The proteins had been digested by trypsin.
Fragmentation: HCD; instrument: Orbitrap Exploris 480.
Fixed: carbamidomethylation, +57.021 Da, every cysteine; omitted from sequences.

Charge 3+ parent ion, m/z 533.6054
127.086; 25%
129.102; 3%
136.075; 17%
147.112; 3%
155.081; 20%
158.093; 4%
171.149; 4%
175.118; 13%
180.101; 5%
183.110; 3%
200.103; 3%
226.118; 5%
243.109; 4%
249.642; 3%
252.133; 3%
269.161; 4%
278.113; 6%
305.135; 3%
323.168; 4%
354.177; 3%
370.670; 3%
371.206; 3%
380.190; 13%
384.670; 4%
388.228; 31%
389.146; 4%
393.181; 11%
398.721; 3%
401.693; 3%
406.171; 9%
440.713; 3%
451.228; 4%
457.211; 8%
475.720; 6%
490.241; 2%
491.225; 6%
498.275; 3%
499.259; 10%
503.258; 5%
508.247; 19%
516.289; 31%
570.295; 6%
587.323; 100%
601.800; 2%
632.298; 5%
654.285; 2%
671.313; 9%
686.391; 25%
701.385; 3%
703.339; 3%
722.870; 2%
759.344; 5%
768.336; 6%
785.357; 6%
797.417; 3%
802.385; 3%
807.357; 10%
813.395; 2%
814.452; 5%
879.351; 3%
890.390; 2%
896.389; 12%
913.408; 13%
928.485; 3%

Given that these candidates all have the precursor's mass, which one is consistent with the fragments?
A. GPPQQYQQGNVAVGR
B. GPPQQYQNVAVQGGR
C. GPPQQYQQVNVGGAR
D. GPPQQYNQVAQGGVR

D, i.e. GPPQQYNQVAQGGVR. Counting the matched b and y ions gives 8 for A, 12 for B, 8 for C and 15 for D.

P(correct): 0.99
Peaks accounted for:
175.12 y1 +R
388.23 y4 +GGV
516.29 y5 +Q
587.32 y6 +A
686.39 y7 +V
814.45 y8 +Q
928.49 y9 +N
722.87 y13^2+
155.08 b2 +GP
252.13 b3 +P
380.19 b4 +Q
508.25 b5 +Q
671.31 b6 +Y
785.36 b7 +N
913.41 b8 +Q
158.09 y1-NH3
371.21 y4-NH3
499.26 y5-NH3
570.30 y6-NH3
797.42 y8-NH3
601.80 y11-NH3^2+
490.24 b5-H2O
491.23 b5-NH3
654.29 b6-NH3
768.34 b7-NH3
896.39 b8-NH3
127.09 a2
200.10 int AQ
226.12 int PQ
243.11 int NQ
278.11 int YN
323.17 int PPQ
354.18 int PQQ
406.17 int QYN
451.23 int PPQQ
759.34 int PQQYNQ
136.08 imm. Y